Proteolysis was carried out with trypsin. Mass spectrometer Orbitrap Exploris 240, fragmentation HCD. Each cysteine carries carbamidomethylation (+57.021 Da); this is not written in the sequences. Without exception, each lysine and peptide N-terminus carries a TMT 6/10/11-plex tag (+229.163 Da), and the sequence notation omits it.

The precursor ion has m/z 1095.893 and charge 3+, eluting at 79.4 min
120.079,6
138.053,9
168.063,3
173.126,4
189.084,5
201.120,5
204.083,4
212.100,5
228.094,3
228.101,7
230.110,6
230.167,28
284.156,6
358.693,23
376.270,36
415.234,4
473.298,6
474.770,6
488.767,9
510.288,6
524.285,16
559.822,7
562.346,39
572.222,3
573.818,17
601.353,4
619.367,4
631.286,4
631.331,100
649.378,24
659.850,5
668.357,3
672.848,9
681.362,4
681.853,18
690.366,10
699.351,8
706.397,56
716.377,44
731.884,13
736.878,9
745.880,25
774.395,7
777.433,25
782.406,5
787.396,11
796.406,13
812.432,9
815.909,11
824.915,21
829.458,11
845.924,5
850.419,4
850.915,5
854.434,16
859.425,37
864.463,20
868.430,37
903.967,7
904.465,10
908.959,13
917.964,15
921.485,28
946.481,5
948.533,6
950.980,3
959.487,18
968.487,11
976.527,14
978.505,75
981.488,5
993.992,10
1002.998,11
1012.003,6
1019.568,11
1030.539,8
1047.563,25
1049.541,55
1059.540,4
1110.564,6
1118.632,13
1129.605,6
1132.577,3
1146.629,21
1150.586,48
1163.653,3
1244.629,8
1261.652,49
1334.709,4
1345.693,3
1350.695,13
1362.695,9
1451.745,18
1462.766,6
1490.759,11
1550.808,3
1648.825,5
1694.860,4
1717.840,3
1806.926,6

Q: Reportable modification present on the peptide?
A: The answer is no.

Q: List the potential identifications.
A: SRQDLFAVDTQTGSVTSLTAGGSAGSWK
Confidence: high
Not ruled out: none close

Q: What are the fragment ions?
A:
376.270 y1
562.346 y2
649.378 y3
706.397 y4
777.433 y5
864.463 y6
921.485 y7
978.505 y8
1049.541 y9
1150.586 y10
1350.695 y12
1451.745 y13
1550.808 y14
1694.860 y16
473.298 b2
601.353 b3
716.377 b4
358.693 b4^2
829.458 b5
415.234 b5^2
976.527 b6
488.767 b6^2
1047.563 b7
524.285 b7^2
1146.629 b8
573.818 b8^2
1261.652 b9
631.331 b9^2
1362.695 b10
681.853 b10^2
1490.759 b11
745.880 b11^2
796.406 b12^2
1648.825 b13
824.915 b13^2
868.430 b14^2
917.964 b15^2
968.487 b16^2
1012.003 b17^2
904.465 y7-17
1132.577 y10-18
699.351 b4-17
812.432 b5-17
1030.539 b7-17
1129.605 b8-17
1244.629 b9-17
672.848 b10-18^2
736.878 b11-18^2
787.396 b12-18^2
815.909 b13-18^2
1717.840 b14-18
859.425 b14-18^2
908.959 b15-18^2
959.487 b16-18^2
1002.998 b17-18^2
1059.540 b18-18^2
948.533 a6
1019.568 a7
1118.632 a8
1334.709 a10
1462.766 a11
173.126 internal-VT-28
189.084 internal-TS
201.120 internal-VT
212.100 internal-TQ-18
230.110 internal-TQ
120.079 imm. F
230.167 whole tag

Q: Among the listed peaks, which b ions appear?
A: b2, b3, b4, b5, b6, b7, b8, b9, b10, b11, b12, b13, b14, b15, b16 and b17.

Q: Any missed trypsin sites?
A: 1 altogether: after R2.

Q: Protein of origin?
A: Acylamino-acid-releasing enzyme (Apeh, Q8R146), residues 384 to 411.

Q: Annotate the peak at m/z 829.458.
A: Peak at m/z 829.458, assigned b5: the first 5 residues (SRQDL), charge 1+.